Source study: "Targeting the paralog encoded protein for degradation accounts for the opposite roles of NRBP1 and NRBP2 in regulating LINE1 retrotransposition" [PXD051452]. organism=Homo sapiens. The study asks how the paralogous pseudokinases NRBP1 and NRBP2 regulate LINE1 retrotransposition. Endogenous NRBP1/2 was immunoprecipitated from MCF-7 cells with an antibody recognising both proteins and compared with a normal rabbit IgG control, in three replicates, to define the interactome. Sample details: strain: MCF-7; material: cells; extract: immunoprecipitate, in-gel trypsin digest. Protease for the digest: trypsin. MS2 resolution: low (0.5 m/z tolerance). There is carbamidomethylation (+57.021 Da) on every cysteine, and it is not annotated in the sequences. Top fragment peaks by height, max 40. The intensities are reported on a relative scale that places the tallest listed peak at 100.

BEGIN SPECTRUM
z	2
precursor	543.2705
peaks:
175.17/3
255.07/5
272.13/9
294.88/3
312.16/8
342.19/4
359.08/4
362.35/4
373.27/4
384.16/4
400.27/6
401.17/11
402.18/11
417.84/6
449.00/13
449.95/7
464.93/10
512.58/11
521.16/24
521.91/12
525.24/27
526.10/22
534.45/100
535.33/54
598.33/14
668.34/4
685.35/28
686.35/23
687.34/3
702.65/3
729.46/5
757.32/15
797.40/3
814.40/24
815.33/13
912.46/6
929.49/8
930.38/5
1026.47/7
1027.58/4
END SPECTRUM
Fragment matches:
175.17 → y1
255.07 → b2-NH3
272.13 → y2 or b2
312.16 → y3-NH3
373.27 → a3
384.16 → b3-NH3
400.27 → y4
401.17 → b3
534.45 → precursor-H2O++
598.33 → y6
685.35 → y7
686.35 → b6
687.34 → b6 M+1
757.32 → b7
814.40 → y8 or b8
912.46 → y9-NH3
929.49 → y9
930.38 → y9 M+1
Ranked matches:
* RDESPTAGPR (0.99)
Mods: none | Formula: C43H72N16O17 | Calculated monoisotopic mass: 1084.5261 Da | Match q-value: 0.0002 | Protein match: Nuclear factor of activated T-cells, cytoplasmic 1 (NFATC1, O95644) | Taxon: Homo sapiens | Neutral mass: 1084.526 Da | Stretches of unproven order: D2-E3, P5-T6, G8-P9